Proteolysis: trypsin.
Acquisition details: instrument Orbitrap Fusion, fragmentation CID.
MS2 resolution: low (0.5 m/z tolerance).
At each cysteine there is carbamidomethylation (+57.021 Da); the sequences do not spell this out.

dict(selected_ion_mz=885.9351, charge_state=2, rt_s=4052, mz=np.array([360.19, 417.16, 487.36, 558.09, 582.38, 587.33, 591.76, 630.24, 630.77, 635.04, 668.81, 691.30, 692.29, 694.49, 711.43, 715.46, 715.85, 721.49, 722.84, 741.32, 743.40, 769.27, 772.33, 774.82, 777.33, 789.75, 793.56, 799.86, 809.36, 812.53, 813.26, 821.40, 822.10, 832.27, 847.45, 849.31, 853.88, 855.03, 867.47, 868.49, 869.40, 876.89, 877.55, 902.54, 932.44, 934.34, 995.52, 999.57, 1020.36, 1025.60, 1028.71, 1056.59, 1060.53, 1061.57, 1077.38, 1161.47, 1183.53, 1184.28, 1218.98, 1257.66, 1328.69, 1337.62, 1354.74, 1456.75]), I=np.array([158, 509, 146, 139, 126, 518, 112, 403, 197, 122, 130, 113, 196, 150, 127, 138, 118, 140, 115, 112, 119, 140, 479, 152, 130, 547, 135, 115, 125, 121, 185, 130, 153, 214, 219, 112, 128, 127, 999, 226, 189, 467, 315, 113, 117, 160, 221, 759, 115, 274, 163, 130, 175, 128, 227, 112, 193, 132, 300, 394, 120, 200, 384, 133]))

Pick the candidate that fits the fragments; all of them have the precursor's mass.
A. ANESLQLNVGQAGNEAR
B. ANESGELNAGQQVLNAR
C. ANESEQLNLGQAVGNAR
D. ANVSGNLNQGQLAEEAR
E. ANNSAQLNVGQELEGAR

Answer: C

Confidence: near certain, 99%
Identified fragments: 999.57: y10 | 587.33: y6 | 417.16: y4 | 772.33: y8 or b7 | 876.89: precursor-H2O++ | 1354.74: b13 | 1337.62: b13-NH3 | 360.19: y3 | 715.46: y7 | 793.56: y15++ | 1456.75: y14 | 1056.59: b10